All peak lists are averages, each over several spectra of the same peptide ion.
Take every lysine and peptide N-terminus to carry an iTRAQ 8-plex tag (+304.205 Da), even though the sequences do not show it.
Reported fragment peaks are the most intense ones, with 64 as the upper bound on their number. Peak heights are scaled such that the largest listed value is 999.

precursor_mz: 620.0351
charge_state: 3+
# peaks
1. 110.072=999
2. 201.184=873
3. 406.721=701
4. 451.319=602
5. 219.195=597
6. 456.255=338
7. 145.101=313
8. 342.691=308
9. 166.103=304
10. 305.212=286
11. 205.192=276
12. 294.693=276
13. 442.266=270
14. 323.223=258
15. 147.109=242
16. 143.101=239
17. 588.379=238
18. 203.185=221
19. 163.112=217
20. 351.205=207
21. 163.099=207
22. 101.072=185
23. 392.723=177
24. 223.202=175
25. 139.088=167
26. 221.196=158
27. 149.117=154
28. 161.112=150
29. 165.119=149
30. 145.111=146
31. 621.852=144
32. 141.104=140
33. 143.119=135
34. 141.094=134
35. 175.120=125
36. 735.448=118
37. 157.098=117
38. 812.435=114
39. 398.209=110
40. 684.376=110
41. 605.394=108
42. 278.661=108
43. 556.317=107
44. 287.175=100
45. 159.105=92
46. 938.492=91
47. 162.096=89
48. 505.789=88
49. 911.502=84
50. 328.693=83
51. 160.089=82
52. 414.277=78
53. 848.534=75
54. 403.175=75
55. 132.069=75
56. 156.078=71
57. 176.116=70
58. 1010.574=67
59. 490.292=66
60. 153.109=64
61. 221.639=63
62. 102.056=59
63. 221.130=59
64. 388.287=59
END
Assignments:
imm. Q: 101.072
imm. H: 110.072
b1 2+: 221.639
b2 2+: 278.661
y2 2+: 294.693
intact tag: 305.212
b3 2+: 342.691
b4-NH3 2+: 398.209
b4 2+: 406.721
a1: 414.277
y1: 451.319
b5 2+: 456.255
b6 2+: 505.789
b2: 556.317
y2: 588.379
b3: 684.376
y3: 735.448
b4: 812.435
y4: 848.534
b5: 911.502
b6: 1010.574
Candidates, best first:
  HNQQVVLFHK (near certain, 99%)
Theoretical neutral mass: 1857.0835 Da; Share of listed intensity explained: 40%; Backbone bonds with an ion: 9 of 9; Organism: Escherichia coli; Order not fixed by the main ion series: none

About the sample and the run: This sample is of Escherichia coli origin. Fragmentation = HCD.